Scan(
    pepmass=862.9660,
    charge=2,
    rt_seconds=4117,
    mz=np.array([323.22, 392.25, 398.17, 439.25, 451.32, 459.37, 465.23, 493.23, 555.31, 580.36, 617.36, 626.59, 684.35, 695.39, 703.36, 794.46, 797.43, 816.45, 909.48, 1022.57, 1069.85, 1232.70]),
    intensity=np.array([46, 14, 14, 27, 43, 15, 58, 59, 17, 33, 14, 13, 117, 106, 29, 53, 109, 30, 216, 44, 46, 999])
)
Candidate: TDYIPLLDVDEK[+304.2071] (0.99)
Precursor error: -1.8 ppm
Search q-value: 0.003
Protein: Microtubule-associated protein 4 (MAP4, P27816)
Organism: Homo sapiens
What each peak is: 439.25 is internal-PLLD, 451.32 is y1, 465.23 is a4, 493.23 is b4, 580.36 is y2, 695.39 is y3, 703.36 is b6, 794.46 is y4, 816.45 is b7, 909.48 is y5, 1022.57 is y6, 1232.70 is y8

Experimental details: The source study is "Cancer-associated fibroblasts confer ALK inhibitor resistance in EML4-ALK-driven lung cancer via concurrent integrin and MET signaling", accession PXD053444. This sample is of Homo sapiens origin. Conditions of this sample: run type: fraction series; extract: whole proteome (no phospho-enrichment); tmt channels: vehicle (DMSO) or ALK inhibitor (AL1), monoculture or coculture with fibroblasts, 4 replicates each; fraction: 07. Protease used: trypsin. Data acquired on Q Exactive.